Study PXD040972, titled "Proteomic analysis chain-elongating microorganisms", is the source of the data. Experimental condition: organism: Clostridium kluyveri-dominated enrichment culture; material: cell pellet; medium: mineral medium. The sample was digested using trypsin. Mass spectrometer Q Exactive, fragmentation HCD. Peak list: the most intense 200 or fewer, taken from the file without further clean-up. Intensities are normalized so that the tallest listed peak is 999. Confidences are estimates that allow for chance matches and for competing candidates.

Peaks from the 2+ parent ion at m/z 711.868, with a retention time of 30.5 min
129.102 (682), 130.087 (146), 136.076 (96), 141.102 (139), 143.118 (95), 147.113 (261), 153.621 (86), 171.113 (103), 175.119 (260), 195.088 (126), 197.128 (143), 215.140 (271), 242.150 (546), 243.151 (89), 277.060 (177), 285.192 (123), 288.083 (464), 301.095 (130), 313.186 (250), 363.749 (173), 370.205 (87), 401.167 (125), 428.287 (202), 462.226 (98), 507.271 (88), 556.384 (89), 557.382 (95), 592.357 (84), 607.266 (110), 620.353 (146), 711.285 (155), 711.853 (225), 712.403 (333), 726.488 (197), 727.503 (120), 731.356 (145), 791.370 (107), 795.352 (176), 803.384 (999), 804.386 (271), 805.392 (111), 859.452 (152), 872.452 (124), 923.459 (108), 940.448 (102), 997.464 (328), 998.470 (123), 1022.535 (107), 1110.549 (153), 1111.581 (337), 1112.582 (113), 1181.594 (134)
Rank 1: GAIALGHPVGC(cam)SGAR (high)
Modifications: carbamidomethylation on C11
Observed mass: 1421.721 Da
Order not shown by the fragments: G1-I3, P8-V9, G10-A14
Ions assigned:
- 175.119: y1
- 242.150: b3
- 243.151: b3 isotope
- 285.192: a4
- 313.186: b4
- 592.357: a7
- 607.266: y6
- 620.353: b7
- 803.384: y8
- 804.386: y8 isotope
- 805.392: y8 2nd isotope
- 940.448: y9
- 997.464: y10
- 998.470: y10 isotope
- 1110.549: y11
- 1181.594: y12